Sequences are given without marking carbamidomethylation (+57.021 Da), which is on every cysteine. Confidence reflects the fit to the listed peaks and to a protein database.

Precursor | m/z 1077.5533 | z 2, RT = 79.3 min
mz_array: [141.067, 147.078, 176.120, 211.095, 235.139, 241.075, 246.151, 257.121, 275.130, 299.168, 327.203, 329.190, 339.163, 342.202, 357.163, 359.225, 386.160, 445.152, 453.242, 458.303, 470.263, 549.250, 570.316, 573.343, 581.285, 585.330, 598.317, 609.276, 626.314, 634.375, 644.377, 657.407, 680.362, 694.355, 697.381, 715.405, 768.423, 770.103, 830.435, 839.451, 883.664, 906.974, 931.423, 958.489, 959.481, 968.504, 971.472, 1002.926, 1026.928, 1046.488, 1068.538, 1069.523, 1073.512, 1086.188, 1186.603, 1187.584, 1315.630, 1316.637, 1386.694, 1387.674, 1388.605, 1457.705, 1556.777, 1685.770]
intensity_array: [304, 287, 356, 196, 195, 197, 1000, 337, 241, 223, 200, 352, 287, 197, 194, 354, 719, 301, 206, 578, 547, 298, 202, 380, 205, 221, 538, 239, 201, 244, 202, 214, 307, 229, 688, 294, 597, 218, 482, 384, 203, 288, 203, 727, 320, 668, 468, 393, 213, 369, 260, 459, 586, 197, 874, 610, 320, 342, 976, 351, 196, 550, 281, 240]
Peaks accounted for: y4 at 458.303, y5 +D at 573.343, y6 +A at 644.377, y7 +A at 715.405, y8 +D at 830.435, y10 +GA at 958.489, y11 +D at 1073.512, y12 +L at 1186.603, y13 +E at 1315.630, y14 +A at 1386.694, y15 +A at 1457.705, y16 +V at 1556.777, y18++ +QQ at 906.974, y19++ +E at 971.472, b3 +VIE at 342.202, b4 +Q at 470.263, b5 +Q at 598.317, b6 +V at 697.381, b7 +A at 768.423, b8 +A at 839.451, b9 +E at 968.504, b4-NH3 at 453.242, b5-NH3 at 581.285, b6-NH3 at 680.362, prec-H2O++ at 1068.538, int. QQ at 257.121, int. QVA at 299.168, y13 iso1 at 1316.637
Shortlist:
* VIEQQVAAELDGADAADVIAR 99%
PTMs: none
Molecular formula: C91H152N26O34
Cleavages seen: 15 of 20
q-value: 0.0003
From protein: Protein-export membrane protein SecD (secD, I3R6A1)
Residues: 77-97
Species: Haloferax mediterranei
Neutral mass: 2153.092 Da

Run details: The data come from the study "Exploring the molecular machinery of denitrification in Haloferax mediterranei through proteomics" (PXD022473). The biological source of the sample is Haloferax mediterranei ATCC 33500. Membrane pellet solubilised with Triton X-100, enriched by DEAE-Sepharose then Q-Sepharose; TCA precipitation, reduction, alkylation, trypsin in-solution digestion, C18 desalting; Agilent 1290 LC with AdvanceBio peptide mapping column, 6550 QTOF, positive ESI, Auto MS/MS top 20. The sample: strain: R-4 (ATCC 33500); material: membrane fraction (detergent micelles); genotype: wild type; treatment: anaerobic with 50 mM nitrate (denitrifying); time: 6 days anaerobic incubation; medium: 20% salt water with 0.5% yeast extract; extract: Triton X-100 solubilised membrane proteins; method: reversed-phase peptide LC, positive ESI QTOF, Auto MS/MS. Digest: trypsin. Precursors were fragmented using CID.